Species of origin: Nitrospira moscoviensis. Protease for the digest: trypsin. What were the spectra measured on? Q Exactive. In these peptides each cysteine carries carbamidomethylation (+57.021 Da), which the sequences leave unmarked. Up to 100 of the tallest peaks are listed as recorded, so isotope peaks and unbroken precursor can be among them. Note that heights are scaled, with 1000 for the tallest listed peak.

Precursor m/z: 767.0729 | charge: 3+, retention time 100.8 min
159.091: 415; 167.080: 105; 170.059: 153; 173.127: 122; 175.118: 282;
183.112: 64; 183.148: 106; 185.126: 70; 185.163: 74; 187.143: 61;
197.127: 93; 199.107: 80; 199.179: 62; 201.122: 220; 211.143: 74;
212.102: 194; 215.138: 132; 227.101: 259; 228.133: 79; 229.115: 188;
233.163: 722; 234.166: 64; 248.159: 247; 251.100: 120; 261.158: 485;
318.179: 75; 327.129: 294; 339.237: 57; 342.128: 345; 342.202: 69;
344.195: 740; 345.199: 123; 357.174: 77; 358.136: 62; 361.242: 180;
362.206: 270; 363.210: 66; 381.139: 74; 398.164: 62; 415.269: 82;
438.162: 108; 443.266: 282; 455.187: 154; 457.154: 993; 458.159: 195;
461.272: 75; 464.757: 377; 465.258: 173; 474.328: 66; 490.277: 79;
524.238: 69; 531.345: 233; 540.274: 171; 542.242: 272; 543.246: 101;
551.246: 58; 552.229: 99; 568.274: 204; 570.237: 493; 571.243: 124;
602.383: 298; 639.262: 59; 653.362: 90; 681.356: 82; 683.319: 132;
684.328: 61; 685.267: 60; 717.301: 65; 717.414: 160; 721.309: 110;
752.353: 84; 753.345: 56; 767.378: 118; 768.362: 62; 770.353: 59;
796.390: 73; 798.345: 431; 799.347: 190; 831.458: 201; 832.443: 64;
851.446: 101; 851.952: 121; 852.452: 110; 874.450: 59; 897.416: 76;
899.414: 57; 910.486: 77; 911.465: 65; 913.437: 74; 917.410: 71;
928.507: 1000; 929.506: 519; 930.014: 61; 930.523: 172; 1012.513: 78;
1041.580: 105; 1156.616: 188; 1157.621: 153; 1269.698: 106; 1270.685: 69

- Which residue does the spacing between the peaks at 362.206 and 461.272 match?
  The step is 99.066; valine (V) has residue mass 99.068 and matches it.

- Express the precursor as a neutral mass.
  2298.197 Da, obtained as 3 × (m/z − 1.00728).

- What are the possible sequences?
  FITVPEDDIIDLPNDAGILTK
P(correct): 98%
Close rivals: none

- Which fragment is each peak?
  * 233.163 = a2+
* 234.166 = a2+ isotope
* 248.159 = y2+
* 261.158 = b2+
* 327.129 = internal PND
* 342.128 = internal PED
* 342.202 = internal DII
* 344.195 = b3-H2O+
* 345.199 = b3-H2O+ isotope
* 357.174 = internal DAGI
* 358.136 = internal NDAG
* 361.242 = y3+
* 362.206 = b3+
* 363.210 = b3+ isotope
* 398.164 = internal PNDA
* 443.266 = b4-H2O+
* 455.187 = internal PNDAG
* 457.154 = internal PEDD
* 458.159 = internal PEDD isotope
* 461.272 = b4+
* 464.757 = y9++
* 465.258 = y9++ isotope
* 474.328 = y4+
* 531.345 = y5+
* 568.274 = internal PNDAGI
* 570.237 = internal PEDDI
* 571.243 = internal PEDDI isotope
* 602.383 = y6+
* 683.319 = internal PEDDII
* 684.328 = internal PEDDII isotope
* 717.414 = y7+
* 831.458 = y8+
* 899.414 = b8-H2O+
* 910.486 = y9-H2O+
* 911.465 = y9-NH3+
* 917.410 = b8+
* 928.507 = y9+
* 929.506 = y9+ isotope
* 1041.580 = y10+
* 1156.616 = y11+
* 1157.621 = y11+ isotope
* 1269.698 = y12+

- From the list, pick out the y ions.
  y2, y3, y4, y5, y6, y7, y8, y9, y10, y11 and y12.

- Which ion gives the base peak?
  The ion y9+ accounts for m/z 928.507: the last 9 residues (PNDAGILTK), charge 1+.